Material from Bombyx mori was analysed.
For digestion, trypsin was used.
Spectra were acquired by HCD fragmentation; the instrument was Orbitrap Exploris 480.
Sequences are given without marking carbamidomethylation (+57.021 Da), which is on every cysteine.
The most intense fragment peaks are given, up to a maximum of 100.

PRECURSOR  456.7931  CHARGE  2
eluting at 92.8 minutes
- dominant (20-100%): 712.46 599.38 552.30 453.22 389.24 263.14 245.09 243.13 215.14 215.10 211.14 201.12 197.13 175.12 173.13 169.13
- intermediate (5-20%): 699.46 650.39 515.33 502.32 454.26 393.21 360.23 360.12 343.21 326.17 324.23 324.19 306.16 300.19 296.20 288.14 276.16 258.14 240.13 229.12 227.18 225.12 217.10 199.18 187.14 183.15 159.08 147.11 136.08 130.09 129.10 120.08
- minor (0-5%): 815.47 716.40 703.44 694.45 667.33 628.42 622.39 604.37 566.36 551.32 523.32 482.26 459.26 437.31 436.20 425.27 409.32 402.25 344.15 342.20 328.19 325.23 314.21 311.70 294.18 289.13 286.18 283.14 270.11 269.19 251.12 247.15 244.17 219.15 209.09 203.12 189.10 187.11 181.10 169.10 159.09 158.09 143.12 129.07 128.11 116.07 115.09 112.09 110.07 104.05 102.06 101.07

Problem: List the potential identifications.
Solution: SLLPILEK
Certainty: 0.99
Alternatives: none found

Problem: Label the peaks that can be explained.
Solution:
102.06 E immonium
129.10 y1-H2O+
130.09 y1-NH3+
147.11 y1+
173.13 a2+
201.12 b2+
258.14 y2-H2O+
276.16 y2+
296.20 b3-H2O+
300.19 y5++
314.21 b3+
324.23 internal LLP
389.24 y3+
437.31 internal LLPI
502.32 y4+
599.38 y5+
694.45 y6-H2O+
712.46 y6+
Apparently also in the isolation window: TLAILGLGR (2+), giving y1+ 175.12, b2+ 215.14, b3+ 286.18, y4+ 402.25, y5+ 515.33, y6+ 628.42, y7+ 699.46